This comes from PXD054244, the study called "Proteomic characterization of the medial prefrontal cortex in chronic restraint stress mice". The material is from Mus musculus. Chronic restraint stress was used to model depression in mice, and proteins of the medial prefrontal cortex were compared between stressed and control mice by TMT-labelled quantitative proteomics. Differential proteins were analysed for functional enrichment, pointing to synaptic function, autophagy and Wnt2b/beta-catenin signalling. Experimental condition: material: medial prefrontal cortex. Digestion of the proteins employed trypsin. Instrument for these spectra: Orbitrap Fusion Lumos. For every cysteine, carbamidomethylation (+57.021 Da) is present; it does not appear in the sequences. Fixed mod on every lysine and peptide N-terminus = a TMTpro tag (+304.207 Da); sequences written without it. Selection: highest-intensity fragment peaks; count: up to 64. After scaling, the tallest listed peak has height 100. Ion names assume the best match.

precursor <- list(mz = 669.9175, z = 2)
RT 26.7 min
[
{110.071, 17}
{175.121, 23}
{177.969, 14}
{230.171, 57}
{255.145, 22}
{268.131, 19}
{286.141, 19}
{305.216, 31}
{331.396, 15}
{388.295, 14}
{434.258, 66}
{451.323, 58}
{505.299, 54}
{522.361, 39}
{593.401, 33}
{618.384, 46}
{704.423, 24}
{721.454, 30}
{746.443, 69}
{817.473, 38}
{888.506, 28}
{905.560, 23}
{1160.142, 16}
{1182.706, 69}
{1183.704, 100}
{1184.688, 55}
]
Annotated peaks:
- 451.323: y1
- 522.361: y2
- 593.401: y3
- 721.454: y4
- 905.560: y6
- 434.258: b1
- 505.299: b2
- 618.384: b3
- 746.443: b4
- 817.473: b5
- 888.506: b6
- 704.423: y4-NH3
- 305.216: cleaved tag
Call: EALQAAK [0.99]
Elemental formula: C47[13C]14H105N11[15N]4O17
Monoisotopic mass: 1337.8164 Da
Precursor error: +3.0 ppm
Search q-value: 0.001
Neutral mass: 1337.820 Da